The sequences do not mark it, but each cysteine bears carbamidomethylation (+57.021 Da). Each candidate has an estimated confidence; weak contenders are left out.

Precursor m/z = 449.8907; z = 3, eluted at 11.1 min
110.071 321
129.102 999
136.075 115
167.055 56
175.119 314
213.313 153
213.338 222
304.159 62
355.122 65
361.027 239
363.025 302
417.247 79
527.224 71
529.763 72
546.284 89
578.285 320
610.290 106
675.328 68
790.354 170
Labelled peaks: 175.12 -> y1, 304.16 -> y2, 417.25 -> y3, 546.28 -> y4, 675.33 -> y5, 790.35 -> y6, 610.29 -> y10²⁺, 578.29 -> y10-CH4SO²⁺
ID: KPGM(ox)KDEELER
Confidence in the match: 98%
Modified residues: oxidation on M4
Calculated mass: 1346.6500 Da
Backbone bonds with an ion: 7 of 10
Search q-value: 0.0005
Source protein: Transglutaminase-like domain-containing protein (DPMN_165243, A0A9D4EVQ6)
Position in protein: 407-417
Protein's organism: Dreissena polymorpha
Observed mass: 1346.650 Da

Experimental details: The sample originates from Dreissena polymorpha. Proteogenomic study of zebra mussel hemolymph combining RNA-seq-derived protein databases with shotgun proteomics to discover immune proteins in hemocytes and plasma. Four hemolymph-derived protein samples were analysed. The proteins underwent trypsin digestion. Run on Q Exactive.